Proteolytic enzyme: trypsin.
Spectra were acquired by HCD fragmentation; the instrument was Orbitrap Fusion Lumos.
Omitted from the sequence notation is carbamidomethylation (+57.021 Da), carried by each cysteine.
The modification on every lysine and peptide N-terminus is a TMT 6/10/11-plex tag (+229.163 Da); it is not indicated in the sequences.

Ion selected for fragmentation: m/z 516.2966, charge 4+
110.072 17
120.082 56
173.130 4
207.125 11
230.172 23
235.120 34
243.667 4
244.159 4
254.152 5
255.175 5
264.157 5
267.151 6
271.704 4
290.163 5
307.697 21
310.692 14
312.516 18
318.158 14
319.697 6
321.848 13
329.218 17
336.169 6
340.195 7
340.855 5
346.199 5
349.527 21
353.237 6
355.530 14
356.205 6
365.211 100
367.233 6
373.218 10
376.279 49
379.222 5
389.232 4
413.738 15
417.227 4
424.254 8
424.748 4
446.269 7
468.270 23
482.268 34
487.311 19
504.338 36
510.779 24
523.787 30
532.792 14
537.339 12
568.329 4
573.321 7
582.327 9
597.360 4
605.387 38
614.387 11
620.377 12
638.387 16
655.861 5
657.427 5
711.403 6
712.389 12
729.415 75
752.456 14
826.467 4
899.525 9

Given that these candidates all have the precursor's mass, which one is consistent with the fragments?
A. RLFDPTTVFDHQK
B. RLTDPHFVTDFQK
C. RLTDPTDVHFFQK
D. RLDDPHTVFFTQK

D

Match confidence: very high
Ions assigned: [(110.07, "H immonium"), (120.08, "F immonium"), (207.13, "int(PH-CO)"), (230.17, "intact tag"), (235.12, "int(PH)"), (244.16, "y2-NH3²⁺"), (307.70, "b3²⁺"), (318.16, "int(PHT-H2O)"), (321.85, "b6³⁺"), (336.17, "int(PHT)"), (355.53, "b7³⁺"), (356.21, "b4-H2O²⁺"), (365.21, "b4²⁺"), (376.28, "y1"), (413.74, "b5²⁺"), (482.27, "b6²⁺"), (487.31, "y2-NH3"), (504.34, "y2"), (523.79, "b7-H2O²⁺"), (532.79, "b7²⁺"), (573.32, "b8-H2O²⁺"), (582.33, "b8²⁺"), (597.36, "b3-NH3"), (605.39, "y3"), (614.39, "b3"), (655.86, "b9²⁺"), (711.40, "b4-H2O"), (712.39, "b4-NH3"), (729.42, "b4"), (752.46, "y4"), (826.47, "b5"), (899.53, "y5")]